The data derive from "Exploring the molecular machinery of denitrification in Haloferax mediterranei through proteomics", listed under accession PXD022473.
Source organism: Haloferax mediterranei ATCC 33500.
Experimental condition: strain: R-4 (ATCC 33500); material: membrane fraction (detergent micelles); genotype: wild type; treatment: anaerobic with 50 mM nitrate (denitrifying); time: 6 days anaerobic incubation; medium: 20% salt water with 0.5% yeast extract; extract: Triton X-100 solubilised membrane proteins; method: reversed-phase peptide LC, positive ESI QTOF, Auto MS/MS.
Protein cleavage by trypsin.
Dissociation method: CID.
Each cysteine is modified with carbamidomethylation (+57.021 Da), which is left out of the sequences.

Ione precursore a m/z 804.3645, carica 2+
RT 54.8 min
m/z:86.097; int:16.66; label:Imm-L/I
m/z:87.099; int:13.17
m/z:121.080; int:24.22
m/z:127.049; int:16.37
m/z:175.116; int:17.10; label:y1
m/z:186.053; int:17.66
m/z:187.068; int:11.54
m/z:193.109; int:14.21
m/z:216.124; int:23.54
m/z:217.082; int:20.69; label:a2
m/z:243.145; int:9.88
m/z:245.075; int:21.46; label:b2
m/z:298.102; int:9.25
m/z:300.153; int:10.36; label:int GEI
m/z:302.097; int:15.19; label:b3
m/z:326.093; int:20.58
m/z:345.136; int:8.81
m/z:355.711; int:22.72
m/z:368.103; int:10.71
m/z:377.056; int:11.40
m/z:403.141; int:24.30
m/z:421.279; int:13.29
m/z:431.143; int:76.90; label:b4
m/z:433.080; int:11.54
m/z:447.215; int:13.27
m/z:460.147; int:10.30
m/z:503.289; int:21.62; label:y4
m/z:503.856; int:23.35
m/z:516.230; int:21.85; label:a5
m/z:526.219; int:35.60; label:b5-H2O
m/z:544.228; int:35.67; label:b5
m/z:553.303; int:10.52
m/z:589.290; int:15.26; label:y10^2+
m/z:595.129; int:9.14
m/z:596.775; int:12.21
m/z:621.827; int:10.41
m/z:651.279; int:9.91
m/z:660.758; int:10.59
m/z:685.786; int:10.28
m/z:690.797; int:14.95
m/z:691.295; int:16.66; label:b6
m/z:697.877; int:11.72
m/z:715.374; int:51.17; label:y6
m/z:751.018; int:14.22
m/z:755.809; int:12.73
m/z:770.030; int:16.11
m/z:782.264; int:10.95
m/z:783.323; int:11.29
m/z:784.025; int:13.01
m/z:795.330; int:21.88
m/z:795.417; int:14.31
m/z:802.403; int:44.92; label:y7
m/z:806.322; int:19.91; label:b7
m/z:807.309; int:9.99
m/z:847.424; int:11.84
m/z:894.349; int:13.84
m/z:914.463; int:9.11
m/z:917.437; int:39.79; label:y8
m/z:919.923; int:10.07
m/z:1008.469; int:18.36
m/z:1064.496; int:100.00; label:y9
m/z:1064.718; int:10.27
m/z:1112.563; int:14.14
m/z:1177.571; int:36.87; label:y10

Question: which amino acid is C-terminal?
The residue is arginine (R).

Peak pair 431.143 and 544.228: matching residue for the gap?
The gap amounts to 113.085; the matching residue is leucine or isoleucine (L/I) at residue mass 113.084.

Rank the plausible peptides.
DEGEIFDSPDQSIR (confident)